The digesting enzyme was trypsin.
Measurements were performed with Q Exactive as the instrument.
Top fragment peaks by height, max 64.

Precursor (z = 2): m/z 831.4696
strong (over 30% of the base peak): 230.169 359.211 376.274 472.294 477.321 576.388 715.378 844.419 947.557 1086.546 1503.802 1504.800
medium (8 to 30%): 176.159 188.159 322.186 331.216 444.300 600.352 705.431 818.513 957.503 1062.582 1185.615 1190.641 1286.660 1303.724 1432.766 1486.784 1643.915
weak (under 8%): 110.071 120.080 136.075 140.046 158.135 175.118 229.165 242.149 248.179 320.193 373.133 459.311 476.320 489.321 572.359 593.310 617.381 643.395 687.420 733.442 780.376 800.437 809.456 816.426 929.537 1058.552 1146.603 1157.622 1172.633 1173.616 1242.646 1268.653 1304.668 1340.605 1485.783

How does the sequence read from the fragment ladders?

Charge 2+ and m/z 831.4696 put the neutral mass of the precursor at 1660.925 Da.

From a start of water plus a proton (19.018), the y ions read from the C-terminal end:
y1 376.274: +357.256 = K(+229.16)
y2 477.321: +101.047 = T
y3 576.388: +99.067 = V
y4 705.431: +129.043 = E
y5 818.513: +113.082 = L/I
y6 947.557: +129.044 = E
y7 1062.582: +115.025 = D
y8 1190.641: +128.059 = Q
y9 1303.724: +113.083 = L/I
Last y -> MH+ (whole peptide): 358.21 = E with the terminal +229.16

From a start of one proton (1.007), the b ions read from the N-terminal end:
b1 359.211: +358.204 = E with the terminal +229.16
b2 472.294: +113.083 = L/I
b3 600.352: +128.058 = Q
b4 715.378: +115.026 = D
b5 844.419: +129.041 = E
b6 957.503: +113.084 = L/I
b7 1086.546: +129.043 = E
b8 1185.615: +99.069 = V
b9 1286.660: +101.045 = T
MH+ - H2O - last b ion: 357.26 = K(+229.16)

The match is (tmt)-EIQDELEVTK(tmt) (calculated mass 1660.929 Da). Telling L from I takes more than these masses.

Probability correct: 0.99
Labelled peaks: 230.169 intact tag | 359.211 b1 | 715.378 b4 | 1086.546 b7 | 376.274 y1 | 477.321 y2 | 844.419 b5 | 472.294 b2 | 576.388 y3 | 947.557 y6 | 1185.615 b8 | 331.216 a1 | 705.431 y4 | 957.503 b6 | 600.352 b3 | 818.513 y5 | 1303.724 y9 | 1062.582 y7 | 1190.641 y8 | 444.300 a2 | 1286.660 b9 | 929.537 y6-H2O | 1058.552 a7 | 1173.616 y8-NH3 | 816.426 a5 | 1172.633 y8-H2O | 1268.653 b9-H2O | 572.359 a3 | 687.420 y4-H2O | 1157.622 a8 | 242.149 internal IQ | 459.311 y2-H2O | 373.133 internal QDE